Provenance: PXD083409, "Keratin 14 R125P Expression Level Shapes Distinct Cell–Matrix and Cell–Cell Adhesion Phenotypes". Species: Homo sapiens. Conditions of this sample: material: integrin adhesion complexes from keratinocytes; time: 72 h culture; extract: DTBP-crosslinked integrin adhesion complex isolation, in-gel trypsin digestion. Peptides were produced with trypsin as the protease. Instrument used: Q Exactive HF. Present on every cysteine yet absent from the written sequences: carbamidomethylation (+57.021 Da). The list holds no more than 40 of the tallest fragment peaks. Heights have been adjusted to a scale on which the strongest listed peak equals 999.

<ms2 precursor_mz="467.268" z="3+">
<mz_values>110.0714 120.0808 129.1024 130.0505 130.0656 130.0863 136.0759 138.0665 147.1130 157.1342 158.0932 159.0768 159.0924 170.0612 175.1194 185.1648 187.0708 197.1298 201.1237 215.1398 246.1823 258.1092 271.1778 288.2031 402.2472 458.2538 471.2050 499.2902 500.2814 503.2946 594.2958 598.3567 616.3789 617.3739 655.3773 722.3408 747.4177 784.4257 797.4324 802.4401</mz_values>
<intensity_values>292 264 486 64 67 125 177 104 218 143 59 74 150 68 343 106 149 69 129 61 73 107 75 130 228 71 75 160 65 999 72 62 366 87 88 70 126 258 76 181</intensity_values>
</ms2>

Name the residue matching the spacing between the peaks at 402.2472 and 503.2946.
Spacing 101.0474 -> threonine (T), residue mass 101.0477.

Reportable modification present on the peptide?
No modifications to list.

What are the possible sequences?
1. KIQEVGEITNLR | 99%

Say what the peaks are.
158.09 = y1-NH3, 159.08 = int(GE-CO), 175.12 = y1, 187.07 = int(GE), 197.13 = int(IT-H2O), 215.14 = int(IT), 258.11 = int(QE), 271.18 = y2-NH3, 288.20 = y2, 402.25 = y3, 499.29 = b4, 503.29 = y4, 598.36 = b5, 616.38 = y5, 655.38 = b6, 784.43 = b7, 802.44 = y7

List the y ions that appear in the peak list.
y1, y2, y3, y4, y5 and y7.

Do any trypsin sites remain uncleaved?
1, namely after K1.

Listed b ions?
b4, b5, b6 and b7.